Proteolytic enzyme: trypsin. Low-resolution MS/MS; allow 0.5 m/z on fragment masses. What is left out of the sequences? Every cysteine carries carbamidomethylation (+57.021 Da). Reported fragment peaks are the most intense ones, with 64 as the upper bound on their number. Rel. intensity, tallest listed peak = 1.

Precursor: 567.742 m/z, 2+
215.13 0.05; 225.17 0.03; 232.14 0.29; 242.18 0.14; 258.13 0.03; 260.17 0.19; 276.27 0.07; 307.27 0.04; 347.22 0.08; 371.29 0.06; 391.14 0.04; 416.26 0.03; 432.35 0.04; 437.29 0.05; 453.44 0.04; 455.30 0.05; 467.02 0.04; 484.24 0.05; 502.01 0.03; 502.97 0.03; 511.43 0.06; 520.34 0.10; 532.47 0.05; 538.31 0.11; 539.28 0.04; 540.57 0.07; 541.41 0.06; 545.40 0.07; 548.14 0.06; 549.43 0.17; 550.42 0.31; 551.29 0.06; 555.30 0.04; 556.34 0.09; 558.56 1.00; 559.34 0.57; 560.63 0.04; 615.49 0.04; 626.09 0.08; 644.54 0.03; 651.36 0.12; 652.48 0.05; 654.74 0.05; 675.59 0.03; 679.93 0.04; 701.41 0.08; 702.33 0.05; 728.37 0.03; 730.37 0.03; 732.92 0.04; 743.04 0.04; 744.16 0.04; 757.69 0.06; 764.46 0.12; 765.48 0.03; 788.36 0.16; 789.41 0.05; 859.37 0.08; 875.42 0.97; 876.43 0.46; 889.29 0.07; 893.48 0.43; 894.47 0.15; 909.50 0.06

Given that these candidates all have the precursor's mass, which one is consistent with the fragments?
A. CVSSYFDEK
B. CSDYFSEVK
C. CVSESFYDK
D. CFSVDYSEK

(A)

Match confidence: very high
Peak labels: precursor-H2O^2 558.56; y7 875.42; y7+i 876.43; a2 232.14; b2 260.17; y6 788.36; b2-H2O 242.18; y4 538.31; y4-H2O 520.34; y5 701.41; b7 859.37; b3 347.22; y2 276.27; y6+i 789.41; y4+i 539.28; y3 391.14; b4-H2O 416.26